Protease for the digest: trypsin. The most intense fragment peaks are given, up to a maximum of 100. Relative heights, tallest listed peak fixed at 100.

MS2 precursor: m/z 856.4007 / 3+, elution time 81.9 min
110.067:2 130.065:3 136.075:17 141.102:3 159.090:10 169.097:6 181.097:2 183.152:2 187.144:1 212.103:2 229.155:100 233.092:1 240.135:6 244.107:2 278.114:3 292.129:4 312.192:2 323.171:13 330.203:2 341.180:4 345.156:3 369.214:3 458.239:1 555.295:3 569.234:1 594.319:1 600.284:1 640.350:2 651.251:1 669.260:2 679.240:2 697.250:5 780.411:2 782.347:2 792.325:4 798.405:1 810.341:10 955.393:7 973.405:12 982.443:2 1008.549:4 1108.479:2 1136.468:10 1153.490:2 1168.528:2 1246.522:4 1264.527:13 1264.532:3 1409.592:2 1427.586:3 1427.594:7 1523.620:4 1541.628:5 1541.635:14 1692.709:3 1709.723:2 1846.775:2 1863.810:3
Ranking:
1. EEDWHLYYQYNPAATIWGTPL, 0.99
Modifications: none | Elemental formula: C122H163N27O35 | Mass error: -0.1 ppm | Bond coverage: 9 of 20 | Measured neutral mass: 2566.180 Da | Residues whose order the peaks leave open: E1-L6, P12-A13, A14-G18, P20-L21
Explained peaks: 136.075 (Y immonium), 141.102 (PA-CO internal), 159.090 (W immonium), 169.097 (PA internal), 212.103 (NP internal), 229.155 (y2+), 240.135 (PAA internal), 244.107 (WG internal), 278.114 (YN internal), 292.129 (YQ internal), 312.192 (y3-H2O+), 330.203 (y3+), 341.180 (PAAT internal), 345.156 (WGT internal), 369.214 (y4-H2O+), 458.239 (TIWG internal), 555.295 (y5-H2O+), 569.234 (YQYN internal), 640.350 (PAATIW internal), 679.240 (b5-H2O+), 782.347 (a6+), 792.325 (b6-H2O+), 810.341 (b6+), 955.393 (b7-H2O+), 973.405 (b7+), 1008.549 (y10-H2O+), 1108.479 (a8+), 1136.468 (b8+), 1246.522 (b9-H2O+), 1264.527 (b9+), 1409.592 (b10-H2O+), 1427.594 (b10+), 1523.620 (b11-H2O+), 1541.635 (b11+), 1692.709 (b13-NH3+), 1709.723 (b13+), 1863.810 (b15-H2O+)